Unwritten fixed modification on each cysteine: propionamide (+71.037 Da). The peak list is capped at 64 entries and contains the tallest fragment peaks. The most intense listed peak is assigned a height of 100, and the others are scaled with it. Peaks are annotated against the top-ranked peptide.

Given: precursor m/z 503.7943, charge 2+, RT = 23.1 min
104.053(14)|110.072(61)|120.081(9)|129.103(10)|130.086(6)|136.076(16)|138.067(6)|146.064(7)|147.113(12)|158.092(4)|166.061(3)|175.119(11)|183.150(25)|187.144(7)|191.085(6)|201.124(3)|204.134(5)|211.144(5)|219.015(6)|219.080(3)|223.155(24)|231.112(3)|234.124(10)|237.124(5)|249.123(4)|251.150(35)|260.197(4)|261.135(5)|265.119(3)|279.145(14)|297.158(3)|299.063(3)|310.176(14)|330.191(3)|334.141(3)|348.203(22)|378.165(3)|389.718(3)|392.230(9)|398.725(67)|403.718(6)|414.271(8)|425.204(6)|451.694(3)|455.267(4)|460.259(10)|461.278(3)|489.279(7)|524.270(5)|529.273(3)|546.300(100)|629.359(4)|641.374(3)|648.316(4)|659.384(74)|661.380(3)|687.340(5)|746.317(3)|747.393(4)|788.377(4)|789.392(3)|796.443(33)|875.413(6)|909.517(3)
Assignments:
175.119	y1 +R
489.279	y5
546.300	y6 +G
659.384	y7 +L
796.443	y8 +H
398.725	y8^2
455.267	y9^2 +I
211.144	b2 +PI
348.203	b3 +H
158.092	y1-NH3
529.273	y6-NH3
641.374	y7-H2O
389.718	y8-H2O^2
183.150	a2
201.124	internal SL
223.155	internal IH-CO
251.150	internal IH
110.072	imm H
Ranked matches:
1. PIHLGGSLGR [very high]
Bonds covered: 6 of 9 | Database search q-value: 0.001 | Neutral mass: 1005.574 Da

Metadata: Digestion of the proteins employed trypsin. Run on Q Exactive.